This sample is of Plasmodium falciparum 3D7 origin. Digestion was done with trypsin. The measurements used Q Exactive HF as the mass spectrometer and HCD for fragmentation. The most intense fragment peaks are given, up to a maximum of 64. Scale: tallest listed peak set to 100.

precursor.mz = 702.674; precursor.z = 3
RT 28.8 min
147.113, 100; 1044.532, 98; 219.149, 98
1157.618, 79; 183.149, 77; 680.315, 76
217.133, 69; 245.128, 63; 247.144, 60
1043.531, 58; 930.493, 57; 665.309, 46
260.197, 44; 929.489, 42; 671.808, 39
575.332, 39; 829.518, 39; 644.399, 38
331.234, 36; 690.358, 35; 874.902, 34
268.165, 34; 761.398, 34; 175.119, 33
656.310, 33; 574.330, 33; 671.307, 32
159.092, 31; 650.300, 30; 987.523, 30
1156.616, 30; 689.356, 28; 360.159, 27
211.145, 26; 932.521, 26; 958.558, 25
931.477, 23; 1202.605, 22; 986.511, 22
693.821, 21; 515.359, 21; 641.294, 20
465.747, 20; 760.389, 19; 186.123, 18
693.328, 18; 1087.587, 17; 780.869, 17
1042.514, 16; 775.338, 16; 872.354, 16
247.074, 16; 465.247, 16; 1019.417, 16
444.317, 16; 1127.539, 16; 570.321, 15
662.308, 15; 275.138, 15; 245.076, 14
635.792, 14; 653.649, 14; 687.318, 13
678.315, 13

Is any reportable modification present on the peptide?
The answer is no.

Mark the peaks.
y1+ +K 147.113, y2+ +I 260.197, y3+ +A 331.234, y4+ +L 444.317, y5+ +A 515.359, y6+ +E 644.399, y8+ +GK 829.518, y9+ +E 958.558, y10+ +E 1087.587, y14++ 780.869, y16++ +GM 874.902, y18+++ +PL 653.649, b2+ +FP 245.128, b7+ 775.338, b9+ +ED 1019.417, a2+ 217.133, internal PLG 268.165

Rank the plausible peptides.
1. FPLGMNDEDEEGKEALAIK, near certain